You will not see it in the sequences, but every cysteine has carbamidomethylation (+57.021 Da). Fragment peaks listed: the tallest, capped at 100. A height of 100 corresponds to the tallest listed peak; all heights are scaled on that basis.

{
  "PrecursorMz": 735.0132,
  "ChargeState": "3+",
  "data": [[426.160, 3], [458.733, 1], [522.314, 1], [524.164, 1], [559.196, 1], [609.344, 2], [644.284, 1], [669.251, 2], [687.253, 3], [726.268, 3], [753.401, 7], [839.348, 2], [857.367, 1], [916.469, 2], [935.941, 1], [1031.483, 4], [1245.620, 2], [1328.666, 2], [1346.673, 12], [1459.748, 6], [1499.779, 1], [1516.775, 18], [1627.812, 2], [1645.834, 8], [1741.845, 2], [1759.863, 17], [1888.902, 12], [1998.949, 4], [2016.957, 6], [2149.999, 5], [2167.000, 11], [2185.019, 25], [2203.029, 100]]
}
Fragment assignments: b4-H2O = 426.160, y8^2 = 458.733, y4 = 522.314, b5 = 559.196, y5 = 609.344, b11^2 = 644.284, b6-H2O = 669.251, b6 = 687.253, b7-H2O = 726.268, y7 = 753.401, b8-H2O = 839.348, b8 = 857.367, y8 = 916.469, y16-H2O^2 = 935.941, y9 = 1031.483, y10 = 1245.620, y11-H2O = 1328.666, y11 = 1346.673, y12 = 1459.748, y13 = 1516.775, y14-NH3 = 1627.812, y15-H2O = 1741.845, y15 = 1759.863, y16 = 1888.902, y17-H2O = 1998.949, y17 = 2016.957, parent = 2203.029
Sequences that fit: {"EGQEDQGLTK[hydroxyisobutyryl]DYGSSPLHR": "90%"}
Modifications: hydroxyisobutyrylation on K10 | Calculated mass: 2202.0189 Da | Share of listed intensity explained: 81% | Protein's organism: Mus musculus | Order taken from the database: E1-G2, G13-S14, P16-R19

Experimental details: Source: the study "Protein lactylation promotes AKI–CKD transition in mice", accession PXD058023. Organism of origin: Mus musculus. The sample: material: kidney. Proteolytic enzyme: trypsin. The mass spectrometer was timsTOF Pro. Note that fragments of known charge are reported as if singly charged.